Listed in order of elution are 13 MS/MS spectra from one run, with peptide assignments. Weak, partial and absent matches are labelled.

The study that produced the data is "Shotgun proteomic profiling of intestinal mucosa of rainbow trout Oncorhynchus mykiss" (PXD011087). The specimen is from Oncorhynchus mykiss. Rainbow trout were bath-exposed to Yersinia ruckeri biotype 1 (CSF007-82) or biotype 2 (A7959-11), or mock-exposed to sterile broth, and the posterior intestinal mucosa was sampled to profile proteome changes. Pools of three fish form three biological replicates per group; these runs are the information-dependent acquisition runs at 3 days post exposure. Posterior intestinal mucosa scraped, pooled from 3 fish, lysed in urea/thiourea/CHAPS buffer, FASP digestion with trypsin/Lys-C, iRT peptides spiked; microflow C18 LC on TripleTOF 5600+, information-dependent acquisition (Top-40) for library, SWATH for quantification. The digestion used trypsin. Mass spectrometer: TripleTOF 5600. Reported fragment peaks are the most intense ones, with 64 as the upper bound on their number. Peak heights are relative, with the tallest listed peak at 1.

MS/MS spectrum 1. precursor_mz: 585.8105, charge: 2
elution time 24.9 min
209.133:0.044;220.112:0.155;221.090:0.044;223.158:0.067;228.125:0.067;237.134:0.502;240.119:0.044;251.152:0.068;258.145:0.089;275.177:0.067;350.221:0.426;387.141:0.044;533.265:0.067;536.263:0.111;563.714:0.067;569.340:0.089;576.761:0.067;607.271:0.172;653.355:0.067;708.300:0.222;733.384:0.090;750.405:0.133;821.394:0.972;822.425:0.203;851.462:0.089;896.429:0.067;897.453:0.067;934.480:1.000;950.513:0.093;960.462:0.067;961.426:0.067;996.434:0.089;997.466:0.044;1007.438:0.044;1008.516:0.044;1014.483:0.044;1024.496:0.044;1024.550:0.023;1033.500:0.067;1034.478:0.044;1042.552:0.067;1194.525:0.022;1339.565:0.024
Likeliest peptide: HVLAAWAM(+15.99)GAK
Reliability: 40%
Observed mass: 1169.606 Da
Ion assignments: 821.394 -> y8 | 934.480 -> y9 | 237.134 -> b2 | 350.221 -> b3 | 896.429 -> b8 | 1024.496 -> b10 | 258.145 -> y3-NH3

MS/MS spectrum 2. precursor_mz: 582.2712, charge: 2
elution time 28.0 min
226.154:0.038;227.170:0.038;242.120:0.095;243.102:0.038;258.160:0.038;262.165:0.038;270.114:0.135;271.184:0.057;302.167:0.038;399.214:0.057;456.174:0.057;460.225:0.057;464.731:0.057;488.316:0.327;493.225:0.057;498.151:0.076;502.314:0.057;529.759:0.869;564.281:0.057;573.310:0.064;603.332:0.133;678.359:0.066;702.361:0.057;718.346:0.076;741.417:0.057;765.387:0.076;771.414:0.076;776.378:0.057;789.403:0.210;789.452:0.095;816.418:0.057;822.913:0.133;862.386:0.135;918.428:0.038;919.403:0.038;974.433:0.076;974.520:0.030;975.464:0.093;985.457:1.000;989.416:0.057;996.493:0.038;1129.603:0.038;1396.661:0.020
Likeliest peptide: unassigned
Observed mass: 1162.528 Da

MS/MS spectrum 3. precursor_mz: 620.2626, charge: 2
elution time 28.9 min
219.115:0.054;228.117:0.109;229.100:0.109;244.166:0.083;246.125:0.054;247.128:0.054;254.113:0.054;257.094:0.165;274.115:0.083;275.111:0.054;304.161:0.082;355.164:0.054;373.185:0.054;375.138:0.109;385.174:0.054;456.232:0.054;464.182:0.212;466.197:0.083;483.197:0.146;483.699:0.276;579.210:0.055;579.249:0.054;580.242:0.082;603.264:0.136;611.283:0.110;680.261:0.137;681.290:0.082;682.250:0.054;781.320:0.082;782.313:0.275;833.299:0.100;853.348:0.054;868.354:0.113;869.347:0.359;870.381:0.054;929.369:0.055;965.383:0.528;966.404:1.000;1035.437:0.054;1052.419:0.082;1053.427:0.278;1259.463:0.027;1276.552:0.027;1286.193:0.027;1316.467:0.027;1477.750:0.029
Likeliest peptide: not identified
Observed mass: 1238.511 Da

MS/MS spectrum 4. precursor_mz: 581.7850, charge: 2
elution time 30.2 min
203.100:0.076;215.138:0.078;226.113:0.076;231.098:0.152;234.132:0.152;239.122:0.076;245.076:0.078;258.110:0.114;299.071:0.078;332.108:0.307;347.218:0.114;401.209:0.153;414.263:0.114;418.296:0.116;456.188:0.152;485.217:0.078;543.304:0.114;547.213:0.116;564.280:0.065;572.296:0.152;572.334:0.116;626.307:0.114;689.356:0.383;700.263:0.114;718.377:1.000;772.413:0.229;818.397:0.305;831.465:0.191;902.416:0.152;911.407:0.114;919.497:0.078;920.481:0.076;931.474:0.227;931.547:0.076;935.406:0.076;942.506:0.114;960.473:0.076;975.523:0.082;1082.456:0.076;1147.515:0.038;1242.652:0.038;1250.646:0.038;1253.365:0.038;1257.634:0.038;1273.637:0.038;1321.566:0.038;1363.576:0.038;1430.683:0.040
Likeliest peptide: unknown
Observed mass: 1161.555 Da

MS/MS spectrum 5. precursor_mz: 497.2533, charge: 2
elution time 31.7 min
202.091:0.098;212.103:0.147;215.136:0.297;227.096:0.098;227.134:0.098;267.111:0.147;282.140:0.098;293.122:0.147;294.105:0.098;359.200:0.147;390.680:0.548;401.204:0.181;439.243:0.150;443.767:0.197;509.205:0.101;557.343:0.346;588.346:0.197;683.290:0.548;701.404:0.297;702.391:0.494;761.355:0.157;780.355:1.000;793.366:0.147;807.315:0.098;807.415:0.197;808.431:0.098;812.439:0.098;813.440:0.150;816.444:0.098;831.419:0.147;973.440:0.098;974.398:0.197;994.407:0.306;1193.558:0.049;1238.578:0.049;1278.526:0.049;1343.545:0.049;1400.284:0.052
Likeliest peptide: none found
Observed mass: 992.492 Da

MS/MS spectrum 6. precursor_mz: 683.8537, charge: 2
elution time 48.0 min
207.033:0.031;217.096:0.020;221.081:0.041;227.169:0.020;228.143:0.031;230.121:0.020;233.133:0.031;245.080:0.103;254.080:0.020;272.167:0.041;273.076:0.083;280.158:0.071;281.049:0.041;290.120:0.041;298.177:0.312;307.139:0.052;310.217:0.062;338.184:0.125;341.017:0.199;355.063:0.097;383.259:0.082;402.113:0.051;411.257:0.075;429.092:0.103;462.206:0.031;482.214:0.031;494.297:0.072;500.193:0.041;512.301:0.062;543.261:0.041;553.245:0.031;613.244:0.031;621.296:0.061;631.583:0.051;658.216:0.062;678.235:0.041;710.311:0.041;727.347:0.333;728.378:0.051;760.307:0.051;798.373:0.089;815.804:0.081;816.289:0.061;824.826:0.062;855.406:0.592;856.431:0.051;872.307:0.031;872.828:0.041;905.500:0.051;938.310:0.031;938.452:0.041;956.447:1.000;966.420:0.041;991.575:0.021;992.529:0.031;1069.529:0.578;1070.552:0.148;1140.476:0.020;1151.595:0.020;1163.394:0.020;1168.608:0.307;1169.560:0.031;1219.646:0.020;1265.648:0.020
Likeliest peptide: unidentified
Observed mass: 1365.693 Da

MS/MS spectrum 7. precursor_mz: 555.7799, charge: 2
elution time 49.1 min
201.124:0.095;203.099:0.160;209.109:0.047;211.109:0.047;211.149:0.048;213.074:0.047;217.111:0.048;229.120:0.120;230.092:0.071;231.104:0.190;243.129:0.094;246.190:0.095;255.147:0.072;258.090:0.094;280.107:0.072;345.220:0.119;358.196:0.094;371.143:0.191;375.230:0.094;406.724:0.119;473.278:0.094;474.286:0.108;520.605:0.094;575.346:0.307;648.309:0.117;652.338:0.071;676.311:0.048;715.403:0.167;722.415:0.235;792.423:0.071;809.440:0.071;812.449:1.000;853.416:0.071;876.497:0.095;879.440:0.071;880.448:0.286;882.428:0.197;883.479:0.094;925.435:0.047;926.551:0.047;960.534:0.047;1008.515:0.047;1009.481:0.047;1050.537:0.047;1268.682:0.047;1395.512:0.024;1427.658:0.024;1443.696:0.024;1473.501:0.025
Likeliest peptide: EVC(+57.02)FTVEVK
Reliability: 95%
Elemental formula: C49H79N11O16S; Precursor mass error: +2.3 ppm; Explained intensity: 27%; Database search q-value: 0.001; Observed mass: 1109.545 Da
Ion assignments: 375.230 -> y3 | 474.286 -> y4 | 575.346 -> y5 | 722.415 -> y6 | 882.428 -> y7 | 229.120 -> b2 | 358.196 -> y3-NH3 | 211.109 -> b2-H2O | 371.143 -> b3-H2O | 201.124 -> a2

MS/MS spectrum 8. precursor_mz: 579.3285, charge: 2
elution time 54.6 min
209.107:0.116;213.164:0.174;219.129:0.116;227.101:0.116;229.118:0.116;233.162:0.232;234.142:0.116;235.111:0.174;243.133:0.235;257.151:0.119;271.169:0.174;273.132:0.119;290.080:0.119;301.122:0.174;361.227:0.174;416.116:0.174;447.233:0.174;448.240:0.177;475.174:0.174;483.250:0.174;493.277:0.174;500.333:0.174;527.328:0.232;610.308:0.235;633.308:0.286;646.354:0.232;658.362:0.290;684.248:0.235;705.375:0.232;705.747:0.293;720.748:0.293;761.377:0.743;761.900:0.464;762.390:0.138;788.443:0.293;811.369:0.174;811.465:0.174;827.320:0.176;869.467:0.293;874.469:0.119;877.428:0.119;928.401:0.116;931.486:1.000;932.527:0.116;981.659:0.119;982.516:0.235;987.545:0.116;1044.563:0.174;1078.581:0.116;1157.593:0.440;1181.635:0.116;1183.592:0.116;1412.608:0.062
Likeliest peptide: LIGIDEVTAAR
Reliability: 45%
Could also be: LIGLDEVTAAR (confidence 45%)
The sequence fits with Ile and with Leu.
Observed mass: 1156.642 Da
Ion assignments for the leading candidate: 646.354 -> y6 | 761.377 -> y7 | 874.469 -> y8 | 931.486 -> y9 | 1044.563 -> y10

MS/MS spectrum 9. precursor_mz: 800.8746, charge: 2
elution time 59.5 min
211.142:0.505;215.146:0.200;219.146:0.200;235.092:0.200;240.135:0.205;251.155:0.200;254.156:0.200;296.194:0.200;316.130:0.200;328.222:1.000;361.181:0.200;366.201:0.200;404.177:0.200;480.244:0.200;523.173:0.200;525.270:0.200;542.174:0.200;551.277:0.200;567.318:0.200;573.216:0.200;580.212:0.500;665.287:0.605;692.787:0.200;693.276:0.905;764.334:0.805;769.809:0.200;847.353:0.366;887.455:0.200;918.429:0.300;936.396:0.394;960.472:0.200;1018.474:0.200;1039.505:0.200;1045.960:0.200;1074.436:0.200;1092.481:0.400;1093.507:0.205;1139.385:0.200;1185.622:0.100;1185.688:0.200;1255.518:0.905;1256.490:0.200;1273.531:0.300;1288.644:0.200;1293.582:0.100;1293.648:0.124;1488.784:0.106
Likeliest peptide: no reliable match
Observed mass: 1599.735 Da

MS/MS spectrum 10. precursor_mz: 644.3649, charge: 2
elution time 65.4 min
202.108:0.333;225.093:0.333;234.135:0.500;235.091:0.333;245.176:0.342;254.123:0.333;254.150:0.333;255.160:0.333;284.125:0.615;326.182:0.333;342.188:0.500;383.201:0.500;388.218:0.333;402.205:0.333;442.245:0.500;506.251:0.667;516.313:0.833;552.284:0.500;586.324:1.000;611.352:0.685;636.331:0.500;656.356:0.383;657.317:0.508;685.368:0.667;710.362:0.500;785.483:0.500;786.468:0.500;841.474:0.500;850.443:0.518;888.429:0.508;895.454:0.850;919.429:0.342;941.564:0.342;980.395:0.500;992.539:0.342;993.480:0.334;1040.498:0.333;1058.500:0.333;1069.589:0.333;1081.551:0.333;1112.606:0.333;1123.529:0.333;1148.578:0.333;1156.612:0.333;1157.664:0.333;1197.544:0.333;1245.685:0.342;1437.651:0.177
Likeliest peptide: unknown
Observed mass: 1286.715 Da

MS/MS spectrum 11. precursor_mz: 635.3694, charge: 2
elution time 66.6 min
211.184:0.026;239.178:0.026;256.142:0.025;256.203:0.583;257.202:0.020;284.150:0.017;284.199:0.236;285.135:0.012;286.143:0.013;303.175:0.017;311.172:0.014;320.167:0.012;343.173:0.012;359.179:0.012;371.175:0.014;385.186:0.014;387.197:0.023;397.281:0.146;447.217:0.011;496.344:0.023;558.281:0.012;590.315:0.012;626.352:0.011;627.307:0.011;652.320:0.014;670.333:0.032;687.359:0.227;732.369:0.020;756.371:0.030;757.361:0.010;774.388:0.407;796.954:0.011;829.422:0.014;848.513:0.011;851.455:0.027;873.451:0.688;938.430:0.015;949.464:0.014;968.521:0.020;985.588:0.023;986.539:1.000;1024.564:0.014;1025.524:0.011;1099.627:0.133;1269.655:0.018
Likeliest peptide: unassigned
Observed mass: 1268.724 Da

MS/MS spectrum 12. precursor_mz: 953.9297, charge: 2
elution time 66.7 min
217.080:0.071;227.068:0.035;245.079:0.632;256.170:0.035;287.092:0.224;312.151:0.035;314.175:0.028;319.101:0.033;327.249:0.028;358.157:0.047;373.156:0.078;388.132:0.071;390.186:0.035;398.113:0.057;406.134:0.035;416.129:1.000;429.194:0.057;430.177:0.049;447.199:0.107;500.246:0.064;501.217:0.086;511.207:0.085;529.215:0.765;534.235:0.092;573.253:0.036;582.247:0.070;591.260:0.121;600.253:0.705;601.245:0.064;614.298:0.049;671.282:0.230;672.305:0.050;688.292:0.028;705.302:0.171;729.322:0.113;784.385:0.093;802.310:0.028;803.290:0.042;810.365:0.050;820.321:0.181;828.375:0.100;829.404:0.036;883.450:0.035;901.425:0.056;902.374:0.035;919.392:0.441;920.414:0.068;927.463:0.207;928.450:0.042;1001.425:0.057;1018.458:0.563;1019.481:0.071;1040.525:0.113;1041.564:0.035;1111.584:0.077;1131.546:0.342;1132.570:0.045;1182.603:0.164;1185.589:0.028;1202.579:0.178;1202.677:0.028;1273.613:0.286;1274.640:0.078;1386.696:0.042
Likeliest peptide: no peptide assigned
Observed mass: 1905.845 Da

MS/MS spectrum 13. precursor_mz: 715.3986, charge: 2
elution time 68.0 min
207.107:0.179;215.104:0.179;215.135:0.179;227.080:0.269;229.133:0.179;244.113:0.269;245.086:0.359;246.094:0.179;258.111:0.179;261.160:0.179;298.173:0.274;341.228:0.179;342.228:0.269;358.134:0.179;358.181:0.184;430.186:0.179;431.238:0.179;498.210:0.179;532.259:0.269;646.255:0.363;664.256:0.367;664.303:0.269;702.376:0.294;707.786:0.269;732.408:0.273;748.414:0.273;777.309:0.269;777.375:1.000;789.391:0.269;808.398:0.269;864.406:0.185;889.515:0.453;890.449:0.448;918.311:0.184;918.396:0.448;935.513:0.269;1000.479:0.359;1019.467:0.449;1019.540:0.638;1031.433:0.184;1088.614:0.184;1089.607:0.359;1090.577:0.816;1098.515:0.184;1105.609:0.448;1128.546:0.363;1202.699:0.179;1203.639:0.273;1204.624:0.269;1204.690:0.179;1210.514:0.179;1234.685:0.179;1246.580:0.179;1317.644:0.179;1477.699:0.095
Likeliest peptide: none found
Observed mass: 1428.783 Da